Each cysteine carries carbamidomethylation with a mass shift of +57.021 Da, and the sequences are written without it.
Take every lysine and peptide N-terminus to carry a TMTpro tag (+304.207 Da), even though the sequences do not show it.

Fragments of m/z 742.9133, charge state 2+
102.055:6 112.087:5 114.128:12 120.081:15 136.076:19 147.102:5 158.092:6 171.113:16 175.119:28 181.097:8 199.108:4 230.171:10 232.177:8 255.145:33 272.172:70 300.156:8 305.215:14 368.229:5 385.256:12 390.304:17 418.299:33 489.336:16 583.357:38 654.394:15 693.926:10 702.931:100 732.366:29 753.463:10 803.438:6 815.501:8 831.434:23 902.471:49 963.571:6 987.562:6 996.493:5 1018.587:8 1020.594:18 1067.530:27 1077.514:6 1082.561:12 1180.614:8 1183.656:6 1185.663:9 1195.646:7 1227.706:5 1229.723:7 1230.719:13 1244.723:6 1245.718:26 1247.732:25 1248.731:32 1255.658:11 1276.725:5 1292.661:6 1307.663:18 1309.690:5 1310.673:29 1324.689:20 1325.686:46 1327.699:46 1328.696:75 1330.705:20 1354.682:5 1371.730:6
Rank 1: LAY(ph)VAPTIPR (firm)
PTMs: phosphorylation on Y3
Molecular formula: C60[13C]7H111N14[15N]2O19P
Monoisotopic mass: 1483.8125 Da
Error: -0.3 ppm
Matched intensity: 42%
From protein: Protein phosphatase 1 regulatory subunit 12A (PPP1R12A, O14974)
Protein positions: 494-503
Annotation: 175.119 y1 +R, 272.172 y2 +P, 385.256 y3 +I, 583.357 y5 +PT, 654.394 y6 +A, 753.463 y7 +V, 996.493 y8 +Y(ph), 1067.530 y9 +A, 418.299 b1 +L, 489.336 b2 +A, 732.366 b3 +Y(ph), 831.434 b4 +V, 902.471 b5 +A, 158.092 y1-NH3, 255.145 y2-NH3, 368.229 y3-NH3, 1082.561 b7-H2O, 1195.646 b8-H2O, 390.304 a1, 803.438 a4, 693.926 precursor-H3PO4²⁺, 112.087 imm(R-NH3), 136.076 imm(Y), 305.215 tag ion

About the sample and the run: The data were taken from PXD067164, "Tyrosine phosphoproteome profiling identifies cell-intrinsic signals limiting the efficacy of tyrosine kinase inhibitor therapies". The biological material was derived from Homo sapiens. Conditions of this sample: material: cultured cancer cells; medium: RPMI-1640 with 10% FBS; extract: phosphotyrosine peptide immunoprecipitation then Fe-NTA enrichment. The digestion used trypsin. Run on Orbitrap Exploris 480, fragmented with HCD.